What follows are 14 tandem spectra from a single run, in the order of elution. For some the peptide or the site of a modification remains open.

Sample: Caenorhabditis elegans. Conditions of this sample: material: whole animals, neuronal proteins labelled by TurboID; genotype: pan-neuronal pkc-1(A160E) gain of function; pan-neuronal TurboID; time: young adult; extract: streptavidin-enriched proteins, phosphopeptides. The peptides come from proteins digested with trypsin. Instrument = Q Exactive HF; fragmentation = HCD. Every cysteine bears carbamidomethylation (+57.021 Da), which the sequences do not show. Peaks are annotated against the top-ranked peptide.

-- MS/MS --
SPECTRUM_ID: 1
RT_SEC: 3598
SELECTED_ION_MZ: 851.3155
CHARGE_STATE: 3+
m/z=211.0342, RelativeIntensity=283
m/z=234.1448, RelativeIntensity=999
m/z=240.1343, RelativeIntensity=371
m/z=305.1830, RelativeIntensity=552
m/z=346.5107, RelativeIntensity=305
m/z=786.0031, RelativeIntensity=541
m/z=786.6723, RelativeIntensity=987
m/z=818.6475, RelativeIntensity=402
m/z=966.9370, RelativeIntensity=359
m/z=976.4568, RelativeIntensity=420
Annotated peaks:
234.1448	y2+
305.1830	y3+
976.4568	y10+
240.1343	b2-H2O+
818.6475	parent-H3PO4+++
Matches:
1. KEKSDS(+79.97)DS(+79.97)DDGHDDAALDADASK (prob. 0.20)
2. KEKS(+79.97)DS(+79.97)DSDDGHDDAALDADASK (prob. 0.20)
3. KEKS(+79.97)DSDS(+79.97)DDGHDDAALDADASK (prob. 0.20)
Neutral mass: 2550.925 Da

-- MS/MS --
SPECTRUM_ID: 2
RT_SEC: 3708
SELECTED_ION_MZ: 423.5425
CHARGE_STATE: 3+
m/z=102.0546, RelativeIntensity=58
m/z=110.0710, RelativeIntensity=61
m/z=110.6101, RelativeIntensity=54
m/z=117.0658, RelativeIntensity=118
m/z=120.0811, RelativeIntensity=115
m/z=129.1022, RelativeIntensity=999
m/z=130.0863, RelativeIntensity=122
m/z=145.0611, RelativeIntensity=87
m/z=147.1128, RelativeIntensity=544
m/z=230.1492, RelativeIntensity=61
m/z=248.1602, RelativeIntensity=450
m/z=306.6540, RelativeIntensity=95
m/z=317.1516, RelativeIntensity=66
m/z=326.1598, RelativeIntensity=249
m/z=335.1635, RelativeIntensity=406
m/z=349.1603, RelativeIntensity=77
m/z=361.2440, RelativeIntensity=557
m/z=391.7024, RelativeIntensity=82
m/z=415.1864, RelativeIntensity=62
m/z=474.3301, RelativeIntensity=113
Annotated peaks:
147.1128	y1+
248.1602	y2+
361.2440	y3+
474.3301	y4+
145.0611	b2+
129.1022	y1-H2O+
130.0863	y1-NH3+
230.1492	y2-H2O+
349.1603	b7-H3PO4++
117.0658	a2+
102.0546	immonium E
Matches:
1. GSKEES(+79.97)PILTK (prob. 0.95)
2. GS(+79.97)KEESPILTK (prob. 0.05)
Explained intensity: 73%
Cleavages seen: 5 of 10
Source protein: CUB domain-containing protein (CELE_T28D6.5, I2HAF0)
Neutral mass: 1267.606 Da
Stretches of unproven order: G1-S2, K3-P7

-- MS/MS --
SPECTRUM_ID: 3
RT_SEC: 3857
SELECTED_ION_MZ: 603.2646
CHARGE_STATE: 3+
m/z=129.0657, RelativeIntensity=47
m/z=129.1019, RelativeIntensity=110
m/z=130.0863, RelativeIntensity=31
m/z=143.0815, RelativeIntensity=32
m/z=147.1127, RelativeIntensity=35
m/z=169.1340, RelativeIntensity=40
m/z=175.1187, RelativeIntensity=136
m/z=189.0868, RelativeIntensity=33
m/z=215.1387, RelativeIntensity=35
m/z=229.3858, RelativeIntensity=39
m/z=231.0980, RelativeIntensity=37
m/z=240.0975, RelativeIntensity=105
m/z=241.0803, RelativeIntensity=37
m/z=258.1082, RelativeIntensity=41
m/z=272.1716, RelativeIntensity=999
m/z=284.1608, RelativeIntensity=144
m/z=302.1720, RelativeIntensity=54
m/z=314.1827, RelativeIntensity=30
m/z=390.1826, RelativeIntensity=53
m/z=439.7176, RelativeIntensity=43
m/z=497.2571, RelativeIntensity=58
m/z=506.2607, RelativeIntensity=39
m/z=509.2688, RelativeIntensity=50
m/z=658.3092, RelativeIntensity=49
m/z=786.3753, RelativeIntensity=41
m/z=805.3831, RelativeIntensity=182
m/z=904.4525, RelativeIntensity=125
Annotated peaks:
175.1187	y1+
272.1716	y2+
658.3092	y6+
786.3753	y7+
258.1082	b2+
240.0975	b2-H2O+
241.0803	b2-NH3+
143.0815	internal-AA
Matches:
1. EQMNRS(+79.97)PVQEAADPR (prob. 0.90)
Explained intensity: 55%
Cleavages seen: 5 of 14
Neutral mass: 1806.772 Da
Stretches of unproven order: E1-Q2, M3-V8, E10-D13

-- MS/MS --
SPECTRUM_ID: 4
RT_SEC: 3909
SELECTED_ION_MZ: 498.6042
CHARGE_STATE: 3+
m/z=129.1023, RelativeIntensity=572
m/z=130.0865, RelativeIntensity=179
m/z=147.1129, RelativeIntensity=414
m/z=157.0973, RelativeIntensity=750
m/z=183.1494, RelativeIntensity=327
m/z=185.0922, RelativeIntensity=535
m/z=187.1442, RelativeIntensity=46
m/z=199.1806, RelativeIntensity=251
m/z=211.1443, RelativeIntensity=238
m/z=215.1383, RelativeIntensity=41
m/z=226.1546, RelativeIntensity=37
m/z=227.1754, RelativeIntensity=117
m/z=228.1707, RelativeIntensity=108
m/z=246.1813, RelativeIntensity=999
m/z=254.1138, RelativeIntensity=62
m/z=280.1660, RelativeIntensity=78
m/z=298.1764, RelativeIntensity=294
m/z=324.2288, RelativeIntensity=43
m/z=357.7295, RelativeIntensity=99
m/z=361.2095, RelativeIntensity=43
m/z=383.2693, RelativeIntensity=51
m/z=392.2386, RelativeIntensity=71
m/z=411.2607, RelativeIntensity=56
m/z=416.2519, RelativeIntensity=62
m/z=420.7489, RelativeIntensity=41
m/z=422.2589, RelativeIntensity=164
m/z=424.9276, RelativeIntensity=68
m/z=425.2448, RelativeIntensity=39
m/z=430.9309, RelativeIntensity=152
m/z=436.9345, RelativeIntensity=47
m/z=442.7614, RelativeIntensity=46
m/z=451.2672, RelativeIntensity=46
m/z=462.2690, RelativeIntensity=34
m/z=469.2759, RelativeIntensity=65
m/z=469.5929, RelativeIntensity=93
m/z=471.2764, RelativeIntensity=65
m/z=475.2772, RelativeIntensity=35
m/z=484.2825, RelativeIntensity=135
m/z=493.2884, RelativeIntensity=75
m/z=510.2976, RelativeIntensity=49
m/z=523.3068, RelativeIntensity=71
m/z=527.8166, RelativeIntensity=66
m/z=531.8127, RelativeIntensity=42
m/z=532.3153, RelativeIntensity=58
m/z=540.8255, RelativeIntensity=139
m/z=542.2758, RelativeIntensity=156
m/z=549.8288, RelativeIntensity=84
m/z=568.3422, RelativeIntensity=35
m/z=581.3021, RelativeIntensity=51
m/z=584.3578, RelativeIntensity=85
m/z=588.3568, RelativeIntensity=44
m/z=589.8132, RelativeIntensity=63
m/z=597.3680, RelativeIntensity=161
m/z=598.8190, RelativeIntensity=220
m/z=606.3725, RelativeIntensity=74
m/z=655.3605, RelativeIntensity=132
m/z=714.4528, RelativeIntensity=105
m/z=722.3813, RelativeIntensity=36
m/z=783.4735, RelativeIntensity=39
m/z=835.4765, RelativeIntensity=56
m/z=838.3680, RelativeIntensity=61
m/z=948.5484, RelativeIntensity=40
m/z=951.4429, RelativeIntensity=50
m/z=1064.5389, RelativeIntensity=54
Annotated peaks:
147.1129	y1+
246.1813	y2+
361.2095	y3+
714.4528	y6+
357.7295	y6++
542.2758	y9++
598.8190	y10++
655.3605	y11++
469.5929	y12+++
185.0922	b2+
298.1764	b3+
411.2607	b4+
129.1023	y1-H2O+
130.0865	y1-NH3+
228.1707	y2-H2O+
783.4735	y7-H3PO4+
392.2386	y7-H3PO4++
442.7614	y8-H3PO4++
493.2884	y9-H3PO4++
549.8288	y10-H3PO4++
589.8132	y10-H2O++
606.3725	y11-H3PO4++
280.1660	b3-H2O+
157.0973	a2+
183.1494	internal-PL-CO
187.1442	internal-IT-CO
199.1806	internal-LI-CO
211.1443	internal-PL
215.1383	internal-IT
226.1546	internal-PK
227.1754	internal-LI
324.2288	internal-PLI
469.2759	internal-PKKD
568.3422	internal-PKKDV
Matches:
1. SPLITTS(+79.97)PKKDVK (prob. 0.95)
Explained intensity: 76%
Cleavages seen: 8 of 12
Source protein: Ion_trans_2 domain-containing protein (C17H12.10, O45081)
Neutral mass: 1492.791 Da
Stretches of unproven order: T5-S7, P8-K10

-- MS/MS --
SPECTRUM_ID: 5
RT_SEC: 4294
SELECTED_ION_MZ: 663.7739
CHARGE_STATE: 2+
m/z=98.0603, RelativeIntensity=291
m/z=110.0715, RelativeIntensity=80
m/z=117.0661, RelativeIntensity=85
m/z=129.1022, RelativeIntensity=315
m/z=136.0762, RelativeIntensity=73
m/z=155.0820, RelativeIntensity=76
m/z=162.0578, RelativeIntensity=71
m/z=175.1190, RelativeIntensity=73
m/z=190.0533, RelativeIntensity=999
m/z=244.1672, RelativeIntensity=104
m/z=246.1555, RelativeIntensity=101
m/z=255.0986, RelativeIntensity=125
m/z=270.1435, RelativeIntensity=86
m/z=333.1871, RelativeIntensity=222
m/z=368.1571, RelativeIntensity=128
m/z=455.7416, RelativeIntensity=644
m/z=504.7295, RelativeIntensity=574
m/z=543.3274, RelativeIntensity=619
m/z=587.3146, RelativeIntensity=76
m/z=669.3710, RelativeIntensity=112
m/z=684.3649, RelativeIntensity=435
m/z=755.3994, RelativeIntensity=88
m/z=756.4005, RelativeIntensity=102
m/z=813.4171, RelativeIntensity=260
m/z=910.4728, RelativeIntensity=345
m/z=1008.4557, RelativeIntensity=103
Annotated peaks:
175.1190	y1+
246.1555	y2+
333.1871	y3+
543.3274	y5+
1008.4557	y10+
504.7295	y10++
190.0533	b1+
669.3710	y7-H3PO4+
756.4005	y8-H3PO4+
813.4171	y9-H3PO4+
910.4728	y10-H3PO4+
455.7416	y10-H3PO4++
255.0986	b2-CH4SO+
162.0578	a1+
155.0820	internal-PG
Matches:
1. (+42.01)-M(+15.99)EPGSGS(+79.97)PLSAR (prob. 0.90)
2. (+42.01)-M(+15.99)EPGS(+79.97)GSPLSAR (prob. 0.05)
Explained intensity: 72%
Cleavages seen: 6 of 11
Source protein: SH3 domain-containing protein (pix-1, Q21430)
Neutral mass: 1325.533 Da
Stretches of unproven order: P3-S7, P8-L9

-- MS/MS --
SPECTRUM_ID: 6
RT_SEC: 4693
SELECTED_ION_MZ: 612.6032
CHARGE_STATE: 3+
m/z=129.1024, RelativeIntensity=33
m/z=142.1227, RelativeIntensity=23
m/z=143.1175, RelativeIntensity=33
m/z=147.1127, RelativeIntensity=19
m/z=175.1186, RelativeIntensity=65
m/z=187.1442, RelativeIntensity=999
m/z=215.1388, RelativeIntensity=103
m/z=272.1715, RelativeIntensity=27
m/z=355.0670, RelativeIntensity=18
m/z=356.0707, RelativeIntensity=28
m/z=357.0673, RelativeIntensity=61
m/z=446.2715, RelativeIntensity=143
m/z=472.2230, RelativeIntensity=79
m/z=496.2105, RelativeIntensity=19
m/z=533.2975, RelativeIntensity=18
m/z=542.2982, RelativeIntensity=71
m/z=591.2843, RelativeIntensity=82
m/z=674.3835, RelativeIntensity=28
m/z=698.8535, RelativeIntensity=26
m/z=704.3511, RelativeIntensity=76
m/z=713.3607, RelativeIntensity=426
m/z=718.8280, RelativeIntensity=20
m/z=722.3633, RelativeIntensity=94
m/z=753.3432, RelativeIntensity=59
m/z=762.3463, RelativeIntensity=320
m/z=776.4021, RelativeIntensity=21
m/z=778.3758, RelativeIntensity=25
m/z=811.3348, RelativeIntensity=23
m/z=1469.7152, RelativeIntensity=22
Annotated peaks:
175.1186	y1+
446.2715	y4+
674.3835	y6+
591.2843	y10++
811.3348	y14++
215.1388	b2+
542.2982	y10-H3PO4++
718.8280	y13-H3PO4++
762.3463	y14-H3PO4++
187.1442	a2+
Matches:
1. TISGES(+79.97)PRSS(+79.97)IDGITR (prob. 0.50)
2. TISGES(+79.97)PRS(+79.97)SIDGITR (prob. 0.40)
Source protein: t-SNARE coiled-coil homology domain-containing protein (CELE_D1014.4, Q18922)
Neutral mass: 1834.788 Da

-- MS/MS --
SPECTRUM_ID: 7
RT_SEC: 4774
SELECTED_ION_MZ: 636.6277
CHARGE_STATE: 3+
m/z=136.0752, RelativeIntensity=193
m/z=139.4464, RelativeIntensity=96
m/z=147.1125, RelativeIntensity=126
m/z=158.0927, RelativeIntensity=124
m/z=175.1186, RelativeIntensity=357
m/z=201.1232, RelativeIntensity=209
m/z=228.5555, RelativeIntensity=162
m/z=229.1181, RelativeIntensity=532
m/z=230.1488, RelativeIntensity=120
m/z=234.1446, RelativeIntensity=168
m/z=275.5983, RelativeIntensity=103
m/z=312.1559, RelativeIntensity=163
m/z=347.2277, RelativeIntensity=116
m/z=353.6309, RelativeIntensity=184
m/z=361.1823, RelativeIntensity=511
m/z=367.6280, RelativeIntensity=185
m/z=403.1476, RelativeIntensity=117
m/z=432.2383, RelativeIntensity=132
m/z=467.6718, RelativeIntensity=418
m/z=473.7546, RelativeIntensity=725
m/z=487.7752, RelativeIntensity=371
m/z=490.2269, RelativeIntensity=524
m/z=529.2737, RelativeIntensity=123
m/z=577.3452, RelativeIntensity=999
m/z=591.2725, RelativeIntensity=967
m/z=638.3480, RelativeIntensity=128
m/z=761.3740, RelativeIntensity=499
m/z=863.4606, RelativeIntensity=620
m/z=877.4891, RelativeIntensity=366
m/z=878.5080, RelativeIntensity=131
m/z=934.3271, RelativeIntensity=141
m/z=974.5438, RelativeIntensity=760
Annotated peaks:
175.1186	y1+
577.3452	y5+
877.4891	y8+
974.5438	y9+
487.7752	y9++
367.6280	b6++
403.1476	b7++
934.3271	b8+
467.6718	b8++
158.0927	y1-NH3+
Matches:
1. KDS(+79.97)GEHAEPSNVGFVVR (prob. 0.90)
Explained intensity: 37%
Cleavages seen: 6 of 16
Source protein: FMRF-Like Peptide (spig-17, Q9TZK3)
Neutral mass: 1906.861 Da
Stretches of unproven order: K1-H6, S10-V12, G13-V16

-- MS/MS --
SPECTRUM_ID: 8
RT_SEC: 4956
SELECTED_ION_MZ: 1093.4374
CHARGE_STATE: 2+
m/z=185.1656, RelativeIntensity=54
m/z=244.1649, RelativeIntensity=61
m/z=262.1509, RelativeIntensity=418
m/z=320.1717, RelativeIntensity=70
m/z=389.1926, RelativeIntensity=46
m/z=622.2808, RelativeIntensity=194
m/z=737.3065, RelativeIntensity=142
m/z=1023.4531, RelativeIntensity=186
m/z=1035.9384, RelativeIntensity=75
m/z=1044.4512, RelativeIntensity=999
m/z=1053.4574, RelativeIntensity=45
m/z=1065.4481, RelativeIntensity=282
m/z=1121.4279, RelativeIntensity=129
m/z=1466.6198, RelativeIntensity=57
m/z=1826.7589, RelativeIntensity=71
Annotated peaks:
262.1509	y2+
622.2808	y6+
737.3065	y7+
1065.4481	y11+
320.1717	b2+
1121.4279	b8+
389.1926	b3-H3PO4+
1023.4531	b8-H3PO4+
1466.6198	b13-H3PO4+
1826.7589	b17-H3PO4+
1044.4512	parent-H3PO4++
Matches:
1. RYS(+79.97)YENIDGVGDDASSDSR (prob. 0.90)
Explained intensity: 92%
Cleavages seen: 5 of 18
Source protein: Serine/threonine-protein kinase sel-5 (sel-5, G5ECQ3)
Neutral mass: 2184.860 Da
Stretches of unproven order: R1-Y2, S3-D8, G9-D12, A14-D17, S18-R19

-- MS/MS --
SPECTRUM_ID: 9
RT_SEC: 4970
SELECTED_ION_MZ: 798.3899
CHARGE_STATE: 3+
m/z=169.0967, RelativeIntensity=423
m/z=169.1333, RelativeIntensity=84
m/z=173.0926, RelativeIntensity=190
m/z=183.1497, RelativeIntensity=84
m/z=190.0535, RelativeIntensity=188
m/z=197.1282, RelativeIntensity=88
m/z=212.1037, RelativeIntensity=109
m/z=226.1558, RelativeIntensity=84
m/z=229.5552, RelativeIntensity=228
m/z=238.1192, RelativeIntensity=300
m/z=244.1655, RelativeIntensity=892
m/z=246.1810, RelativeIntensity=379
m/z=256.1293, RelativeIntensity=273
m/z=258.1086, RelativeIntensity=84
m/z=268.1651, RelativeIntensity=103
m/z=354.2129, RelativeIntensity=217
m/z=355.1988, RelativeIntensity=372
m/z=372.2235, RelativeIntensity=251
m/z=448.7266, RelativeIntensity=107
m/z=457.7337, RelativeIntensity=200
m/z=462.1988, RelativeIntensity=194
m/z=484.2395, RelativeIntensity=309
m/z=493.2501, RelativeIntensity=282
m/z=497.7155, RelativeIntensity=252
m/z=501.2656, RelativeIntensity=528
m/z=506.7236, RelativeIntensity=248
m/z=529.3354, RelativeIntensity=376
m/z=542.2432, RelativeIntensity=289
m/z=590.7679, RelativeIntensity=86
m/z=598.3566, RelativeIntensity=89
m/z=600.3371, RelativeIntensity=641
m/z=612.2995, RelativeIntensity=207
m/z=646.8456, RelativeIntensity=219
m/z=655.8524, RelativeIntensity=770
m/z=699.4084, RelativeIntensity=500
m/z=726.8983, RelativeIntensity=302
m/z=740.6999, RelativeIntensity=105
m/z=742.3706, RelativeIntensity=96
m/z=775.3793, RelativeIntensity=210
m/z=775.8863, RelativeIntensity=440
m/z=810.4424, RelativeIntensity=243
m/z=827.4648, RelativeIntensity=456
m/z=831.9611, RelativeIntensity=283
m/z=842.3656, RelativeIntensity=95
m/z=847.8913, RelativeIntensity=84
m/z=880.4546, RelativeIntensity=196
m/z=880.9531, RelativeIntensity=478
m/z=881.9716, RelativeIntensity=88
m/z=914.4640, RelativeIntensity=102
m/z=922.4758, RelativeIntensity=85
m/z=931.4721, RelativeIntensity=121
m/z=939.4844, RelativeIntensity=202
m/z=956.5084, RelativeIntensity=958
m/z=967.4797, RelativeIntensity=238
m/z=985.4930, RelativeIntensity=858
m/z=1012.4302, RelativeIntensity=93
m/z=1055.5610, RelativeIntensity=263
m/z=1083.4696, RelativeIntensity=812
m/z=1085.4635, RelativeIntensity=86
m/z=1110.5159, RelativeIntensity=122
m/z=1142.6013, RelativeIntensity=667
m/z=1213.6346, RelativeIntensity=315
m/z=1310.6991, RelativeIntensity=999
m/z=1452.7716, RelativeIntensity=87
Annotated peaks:
244.1655	y2+
372.2235	y3+
501.2656	y4+
600.3371	y5+
699.4084	y6+
827.4648	y7+
956.5084	y8+
1055.5610	y9+
1142.6013	y10+
1213.6346	y11+
1310.6991	y12+
655.8524	y12++
1452.7716	y14+
726.8983	y14++
1012.4302	b9+
506.7236	b9++
1083.4696	b10+
542.2432	b10++
590.7679	b11++
847.8913	b16++
226.1558	y2-H2O+
354.2129	y3-H2O+
355.1988	y3-NH3+
484.2395	y4-NH3+
810.4424	y7-NH3+
939.4844	y8-NH3+
646.8456	y12-H2O++
742.3706	b7-H3PO4+
462.1988	b8-H2O++
914.4640	b9-H3PO4+
457.7337	b9-H3PO4++
497.7155	b9-H2O++
985.4930	b10-H3PO4+
493.2501	b10-H3PO4++
169.0967	internal-AP
173.0926	internal-AT
238.1192	internal-PAS-H2O
256.1293	internal-PAS
258.1086	internal-EQ
612.2995	internal-PASVEQ
Matches:
1. KKSES(+79.97)EATAAPASVEQVVEQPK (prob. 0.85)
2. KKSESEAT(+79.97)AAPASVEQVVEQPK (prob. 0.10)
Explained intensity: 77%
Cleavages seen: 13 of 21
Source protein: Nucleolar protein 16 (CELE_F49E2.5, A0A4V0IKJ7)
Neutral mass: 2392.148 Da
Stretches of unproven order: K1-T8, P21-K22

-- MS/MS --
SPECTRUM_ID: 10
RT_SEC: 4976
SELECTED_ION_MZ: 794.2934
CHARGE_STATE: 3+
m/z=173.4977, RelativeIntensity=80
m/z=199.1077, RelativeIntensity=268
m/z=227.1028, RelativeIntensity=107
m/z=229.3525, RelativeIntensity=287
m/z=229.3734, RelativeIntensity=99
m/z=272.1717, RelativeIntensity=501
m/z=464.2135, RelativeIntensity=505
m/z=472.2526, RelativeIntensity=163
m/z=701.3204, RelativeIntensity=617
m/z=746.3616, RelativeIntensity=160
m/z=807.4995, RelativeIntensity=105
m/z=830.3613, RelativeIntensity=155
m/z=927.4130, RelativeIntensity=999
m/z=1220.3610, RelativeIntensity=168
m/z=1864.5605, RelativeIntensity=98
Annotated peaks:
272.1717	y2+
472.2526	y4+
701.3204	y7+
830.3613	y8+
927.4130	y9+
464.2135	y9++
1220.3610	b10+
199.1077	internal-PE-CO
227.1028	internal-PE
Matches:
1. S(+79.97)QFSDDETDDYAPEGGDAEPR (prob. 0.55)
2. SQFS(+79.97)DDETDDYAPEGGDAEPR (prob. 0.20)
3. SQFSDDET(+79.97)DDYAPEGGDAEPR (prob. 0.10)
Source protein: Acidic leucine-rich nuclear phosphoprotein 32-related protein 1 (F33H2.3, O62220)
Neutral mass: 2379.858 Da

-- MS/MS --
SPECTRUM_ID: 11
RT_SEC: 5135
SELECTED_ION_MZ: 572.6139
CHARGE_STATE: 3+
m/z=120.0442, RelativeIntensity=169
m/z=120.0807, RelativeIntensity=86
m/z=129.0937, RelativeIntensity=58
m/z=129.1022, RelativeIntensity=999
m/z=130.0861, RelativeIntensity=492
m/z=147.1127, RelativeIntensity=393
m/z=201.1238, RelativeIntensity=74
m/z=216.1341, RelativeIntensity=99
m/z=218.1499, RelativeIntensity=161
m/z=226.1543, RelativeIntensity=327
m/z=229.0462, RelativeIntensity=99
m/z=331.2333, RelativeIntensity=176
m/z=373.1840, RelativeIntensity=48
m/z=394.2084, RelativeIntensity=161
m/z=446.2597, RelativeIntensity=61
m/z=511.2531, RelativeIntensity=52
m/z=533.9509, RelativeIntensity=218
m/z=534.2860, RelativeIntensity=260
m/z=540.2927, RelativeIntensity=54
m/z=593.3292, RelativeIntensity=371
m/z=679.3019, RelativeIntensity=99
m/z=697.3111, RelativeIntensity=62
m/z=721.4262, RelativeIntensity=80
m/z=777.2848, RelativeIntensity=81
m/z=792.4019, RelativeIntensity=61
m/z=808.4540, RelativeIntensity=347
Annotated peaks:
147.1127	y1+
218.1499	y2+
331.2333	y3+
446.2597	y4+
593.3292	y5+
721.4262	y6+
808.4540	y7+
129.1022	y1-H2O+
130.0861	y1-NH3+
201.1238	y2-NH3+
394.2084	b4-H2O+
697.3111	b7-H3PO4+
777.2848	b7-H2O+
216.1341	internal-SK
226.1543	internal-PK
120.0807	immonium F
Matches:
1. EGPKS(+79.97)SEISKFDLAK (prob. 0.55)
2. EGPKSS(+79.97)EISKFDLAK (prob. 0.40)
Source protein: Putative serine/threonine-protein phosphatase C06A1.3 (C06A1.3, P48458)
Neutral mass: 1714.820 Da

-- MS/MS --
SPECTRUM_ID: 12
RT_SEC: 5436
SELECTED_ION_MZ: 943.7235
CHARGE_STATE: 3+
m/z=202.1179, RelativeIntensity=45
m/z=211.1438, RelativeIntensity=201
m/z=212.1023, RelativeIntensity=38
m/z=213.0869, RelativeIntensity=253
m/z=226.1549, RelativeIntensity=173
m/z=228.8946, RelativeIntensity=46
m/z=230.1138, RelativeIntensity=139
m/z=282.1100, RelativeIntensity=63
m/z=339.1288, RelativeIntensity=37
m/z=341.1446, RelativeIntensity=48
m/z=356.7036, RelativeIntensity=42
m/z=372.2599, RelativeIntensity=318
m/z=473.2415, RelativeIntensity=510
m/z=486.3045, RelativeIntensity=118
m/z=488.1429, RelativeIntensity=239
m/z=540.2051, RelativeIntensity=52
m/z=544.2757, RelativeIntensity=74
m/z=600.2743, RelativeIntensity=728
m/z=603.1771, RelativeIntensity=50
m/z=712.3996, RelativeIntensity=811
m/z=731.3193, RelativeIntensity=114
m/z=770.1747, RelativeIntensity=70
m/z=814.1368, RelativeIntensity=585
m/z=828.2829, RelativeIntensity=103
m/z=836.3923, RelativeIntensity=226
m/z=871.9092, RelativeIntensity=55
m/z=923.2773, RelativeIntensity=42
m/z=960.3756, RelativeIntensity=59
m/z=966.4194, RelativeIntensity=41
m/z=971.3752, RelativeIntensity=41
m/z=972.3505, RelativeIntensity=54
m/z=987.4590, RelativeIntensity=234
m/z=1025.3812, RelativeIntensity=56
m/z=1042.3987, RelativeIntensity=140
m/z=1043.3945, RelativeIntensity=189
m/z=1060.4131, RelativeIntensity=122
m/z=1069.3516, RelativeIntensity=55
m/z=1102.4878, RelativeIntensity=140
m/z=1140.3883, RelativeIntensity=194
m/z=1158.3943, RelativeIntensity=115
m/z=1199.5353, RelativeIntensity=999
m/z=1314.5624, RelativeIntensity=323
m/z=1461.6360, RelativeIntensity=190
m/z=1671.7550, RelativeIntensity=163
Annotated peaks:
372.2599	y3+
486.3045	y4+
712.3996	y6+
356.7036	y6++
987.4590	y8+
1102.4878	y9+
1199.5353	y10+
600.2743	y10++
1314.5624	y11+
1461.6360	y12+
731.3193	y12++
1671.7550	y14+
836.3923	y14++
871.9092	y15++
230.1138	b2+
1158.3943	b11+
212.1023	b2-H2O+
213.0869	b2-NH3+
1069.3516	b10-H2O+
1060.4131	b11-H3PO4+
1140.3883	b11-H2O+
202.1179	a2+
211.1438	internal-PL
226.1549	internal-PK
341.1446	internal-PEN
473.2415	internal-PLFD
488.1429	internal-DPDC
Matches:
1. QTS(+79.97)GSNSDTEAPLFDPDCDPENPKK (prob. 0.30)
2. QTSGS(+79.97)NSDTEAPLFDPDCDPENPKK (prob. 0.25)
3. QTSGSNS(+79.97)DTEAPLFDPDCDPENPKK (prob. 0.25)
4. QTSGSNSDT(+79.97)EAPLFDPDCDPENPKK (prob. 0.05)
Source protein: L-serine deaminase (srdh-1, Q21080)
Neutral mass: 2828.149 Da

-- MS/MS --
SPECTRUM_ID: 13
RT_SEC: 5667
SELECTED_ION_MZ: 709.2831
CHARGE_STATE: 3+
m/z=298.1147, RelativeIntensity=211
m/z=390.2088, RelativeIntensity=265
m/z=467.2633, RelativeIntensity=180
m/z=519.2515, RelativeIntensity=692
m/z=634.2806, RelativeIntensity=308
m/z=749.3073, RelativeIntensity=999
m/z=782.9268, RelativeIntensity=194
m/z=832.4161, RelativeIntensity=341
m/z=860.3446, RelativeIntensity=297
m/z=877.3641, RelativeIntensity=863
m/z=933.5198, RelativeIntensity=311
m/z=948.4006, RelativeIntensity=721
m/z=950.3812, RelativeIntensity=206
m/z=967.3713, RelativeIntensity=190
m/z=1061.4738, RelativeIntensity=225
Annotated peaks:
390.2088	y3+
519.2515	y4+
634.2806	y5+
749.3073	y6+
877.3641	y7+
948.4006	y8+
860.3446	y7-NH3+
298.1147	b3-H3PO4+
967.3713	b8-H3PO4+
Matches:
1. NNS(+79.97)YETFELAQDDETNR (prob. 0.65)
2. NNSYET(+79.97)FELAQDDETNR (prob. 0.25)
Source protein: Tensin homolog (tns-1, H2L045)
Neutral mass: 2124.827 Da

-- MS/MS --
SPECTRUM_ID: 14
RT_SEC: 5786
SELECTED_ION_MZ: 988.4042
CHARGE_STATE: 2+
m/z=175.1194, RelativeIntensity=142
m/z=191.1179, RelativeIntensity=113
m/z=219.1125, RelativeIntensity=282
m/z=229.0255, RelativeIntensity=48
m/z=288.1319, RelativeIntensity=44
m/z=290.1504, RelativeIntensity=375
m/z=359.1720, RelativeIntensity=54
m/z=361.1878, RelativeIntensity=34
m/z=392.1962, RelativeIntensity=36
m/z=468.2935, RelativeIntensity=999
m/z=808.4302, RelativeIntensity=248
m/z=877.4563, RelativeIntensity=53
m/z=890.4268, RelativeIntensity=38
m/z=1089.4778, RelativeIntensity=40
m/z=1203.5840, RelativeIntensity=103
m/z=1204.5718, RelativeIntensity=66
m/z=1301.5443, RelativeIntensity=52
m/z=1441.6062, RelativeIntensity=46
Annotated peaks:
175.1194	y1+
468.2935	y4+
808.4302	y7+
1089.4778	y9+
1301.5443	y11+
219.1125	b2+
290.1504	b3+
877.4563	y8-H3PO4+
1203.5840	y11-H3PO4+
1441.6062	y13-H3PO4+
191.1179	a2+
361.1878	internal-AAFA
Matches:
1. FAAFAS(+79.97)PDNS(+79.97)PNEPPVR (prob. 0.99)
Explained intensity: 90%
Cleavages seen: 7 of 16
Source protein: Transmembrane protein (nrsn-1, O61906)
Neutral mass: 1974.794 Da
Stretches of unproven order: F1-A2, F4-S6, P7-D8, N9-S10, P11-E13, P14-V16